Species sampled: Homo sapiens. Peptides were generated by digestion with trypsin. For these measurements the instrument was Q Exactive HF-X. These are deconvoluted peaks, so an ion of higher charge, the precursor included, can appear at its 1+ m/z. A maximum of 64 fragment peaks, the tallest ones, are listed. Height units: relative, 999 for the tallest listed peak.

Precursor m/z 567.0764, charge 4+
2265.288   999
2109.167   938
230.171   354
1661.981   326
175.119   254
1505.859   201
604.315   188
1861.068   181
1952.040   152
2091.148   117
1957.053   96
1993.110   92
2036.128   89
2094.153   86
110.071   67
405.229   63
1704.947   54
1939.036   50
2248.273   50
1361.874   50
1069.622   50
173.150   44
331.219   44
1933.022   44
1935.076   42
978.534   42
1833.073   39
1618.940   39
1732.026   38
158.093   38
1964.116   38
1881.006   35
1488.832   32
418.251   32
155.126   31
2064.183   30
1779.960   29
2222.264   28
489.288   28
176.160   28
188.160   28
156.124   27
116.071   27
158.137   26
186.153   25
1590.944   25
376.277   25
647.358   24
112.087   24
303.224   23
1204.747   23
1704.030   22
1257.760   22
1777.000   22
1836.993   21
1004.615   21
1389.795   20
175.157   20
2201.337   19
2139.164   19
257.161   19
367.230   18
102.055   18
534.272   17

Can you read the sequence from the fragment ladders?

Precursor: m/z 567.0764; charge: 4+; neutral mass: 2264.276 Da.

y fragments, read from the C-terminus, starting with one water and one proton (19.018):
y1 175.119: +156.101 = R
y3 405.229: +230.110 = a mass that would fit E + T, or M + V
y4 534.272: +129.043 = E
y5 647.358: +113.086 = L/I
y6 1004.615: +357.257 = K(+229.16)
y7 1361.874: +357.259 = K(+229.16)
y? 1661.981: +300.107 = a mass that would fit H + Y, or N + W
y? 1777.000: +115.019 = D
y? 1935.076: +158.076 = a mass that would fit A + S, or G + T
Taking the last y ion from MH+ leaves 330.21 = T with the terminal +229.16

Reading from the N-terminal end, the b series starts at a proton (1.007):
b1 331.219: +330.212 = T with the terminal +229.16
b2 418.251: +87.032 = S
b3 489.288: +71.037 = A
b4 604.315: +115.027 = D
b? 1618.940: +1014.625 = a gap, left open
b? 1732.026: +113.086 = L/I
b? 1861.068: +129.042 = E
MH+ less water exceeds the last b ion by 386.21, corresponding to a gap, left open

Result: [TMT6plex]-TSAD{300.107}K[TMT6plex]K[TMT6plex]LE{230.110}R, incomplete where a mass is shown. Read L as L or I.

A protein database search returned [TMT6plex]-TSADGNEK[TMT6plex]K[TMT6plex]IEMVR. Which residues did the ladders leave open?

GNE accounts for the 300.107 gap (calc. 300.107).
MV accounts for the 230.110 gap (calc. 230.109).
Total: 2264.277 Da calculated, 2264.276 Da from the precursor.

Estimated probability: 0.99
Ion assignments: 2265.288 -> prec, 230.171 -> tag ion, 1661.981 -> y10, 175.119 -> y1, 604.315 -> b4, 1861.068 -> b11, 405.229 -> y3, 1361.874 -> y7, 331.219 -> b1, 1935.076 -> y13, 1833.073 -> a11, 1618.940 -> b9, 1732.026 -> b10, 158.093 -> y1-NH3, 418.251 -> b2, 489.288 -> b3, 1590.944 -> a9, 647.358 -> y5, 112.087 -> R-NH3 immonium, 303.224 -> a1, 1704.030 -> a10, 1777.000 -> y11, 1004.615 -> y6, 257.161 -> y2-NH3, 102.055 -> E immonium, 534.272 -> y4